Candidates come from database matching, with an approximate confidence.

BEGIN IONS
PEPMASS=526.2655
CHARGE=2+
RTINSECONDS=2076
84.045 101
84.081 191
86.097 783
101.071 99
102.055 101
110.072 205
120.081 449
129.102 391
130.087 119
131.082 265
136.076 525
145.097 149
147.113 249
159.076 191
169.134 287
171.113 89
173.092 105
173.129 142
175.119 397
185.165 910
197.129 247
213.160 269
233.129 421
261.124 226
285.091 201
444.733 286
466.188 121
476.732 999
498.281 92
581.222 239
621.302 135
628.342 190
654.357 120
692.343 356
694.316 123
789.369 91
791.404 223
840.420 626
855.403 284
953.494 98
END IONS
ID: VPYAEM(+15.99)VAR
Probability: 0.99
Lower-ranked matches: none
Modified residues: oxidation on M6
Elemental formula: C46H74N12O14S
Intensity explained: 37%
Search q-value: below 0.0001
Protein match: Mitochondrial Processing Peptidase beta subunit (MPP, D8LCM5)
Location: 426-434
Species: Ectocarpus siliculosus
Observed mass: 1050.516 Da
Residues whose order the peaks leave open: E5-A8
What each peak is:
  175.119 y1 +R
  621.302 y5
  692.343 y6 +A
  855.403 y7 +Y
  476.732 y8++ +P
  197.129 b2 +VP
  628.342 y6-CH4SO
  791.404 y7-CH4SO
  444.733 y8-CH4SO++
  169.134 a2
  84.045 imm. E-H2O
  102.055 imm. E
  136.076 imm. Y

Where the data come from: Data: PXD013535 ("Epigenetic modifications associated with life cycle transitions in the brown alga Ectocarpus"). The sample derives from Ectocarpus siliculosus. Conditions of this sample: strain: Ec32; material: histones from isolated nuclei; extract: acid-extracted histones, SDS-PAGE gel band, protease digest. Peptides were generated by digestion with trypsin. Instrument: Q Exactive HF-X (fragmentation by HCD).